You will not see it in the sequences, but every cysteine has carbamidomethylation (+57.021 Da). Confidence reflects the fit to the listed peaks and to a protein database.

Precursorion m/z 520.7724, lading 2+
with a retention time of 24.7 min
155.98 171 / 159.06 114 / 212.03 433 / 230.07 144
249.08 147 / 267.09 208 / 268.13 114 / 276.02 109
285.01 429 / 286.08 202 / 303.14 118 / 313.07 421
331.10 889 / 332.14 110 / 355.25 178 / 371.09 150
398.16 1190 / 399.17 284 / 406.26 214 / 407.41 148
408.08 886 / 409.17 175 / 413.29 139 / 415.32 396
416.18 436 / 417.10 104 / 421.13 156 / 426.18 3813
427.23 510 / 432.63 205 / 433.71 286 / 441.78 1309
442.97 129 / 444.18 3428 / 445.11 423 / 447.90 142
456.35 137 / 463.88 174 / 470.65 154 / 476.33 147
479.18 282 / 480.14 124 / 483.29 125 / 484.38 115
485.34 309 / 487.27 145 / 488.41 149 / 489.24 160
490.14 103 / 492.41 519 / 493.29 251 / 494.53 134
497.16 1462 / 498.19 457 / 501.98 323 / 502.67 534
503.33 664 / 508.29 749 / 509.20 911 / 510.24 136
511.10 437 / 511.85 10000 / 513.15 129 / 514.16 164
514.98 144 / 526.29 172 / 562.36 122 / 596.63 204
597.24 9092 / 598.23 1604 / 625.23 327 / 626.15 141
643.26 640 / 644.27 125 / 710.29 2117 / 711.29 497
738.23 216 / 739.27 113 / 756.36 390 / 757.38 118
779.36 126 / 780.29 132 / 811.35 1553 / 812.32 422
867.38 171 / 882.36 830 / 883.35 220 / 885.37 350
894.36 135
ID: ASATIAQIEH (prob. 0.99)
PTMs: none; Calculated monoisotopic mass: 1039.5298 Da; Mass error: +0.4 ppm; Intensity explained: 80%; Backbone bonds with an ion: 8 of 9; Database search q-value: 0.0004; Termini: one end was not made by the enzyme
Assigned peaks: y2 (285.01), y3 (398.16), y5 (597.24), y6 (710.29), y7 (811.35), y7++ (406.26), y8 (882.36), y8++ (441.78), y9++ (485.34), b4 (331.10), b5 (444.18), b7 (643.26), b8 (756.36), b9 (885.37), y2-H2O (267.09), y4-NH3 (509.20), b3-H2O (212.03), b4-H2O (313.07), b5-H2O (426.18), b6-H2O (497.16), b7-H2O (625.23), a5 (416.18), parent-H2O++ (511.85), y3 iso1 (399.17), b5-H2O iso1 (427.23), b5 iso1 (445.11), b6-H2O iso1 (498.19), y4-NH3 iso1 (510.24), y5 iso1 (598.23), b7-H2O iso1 (626.15), b7 iso1 (644.27), y6 iso1 (711.29), b8 iso1 (757.38), y7 iso1 (812.32), y8 iso1 (883.35)

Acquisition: The sample: run type: standard; material: synthetic tryptic peptide pool. Acquired on Orbitrap Fusion ETD with CID. MS2 resolution: low (0.5 m/z tolerance). No biological sample was used; the peptides were synthesised.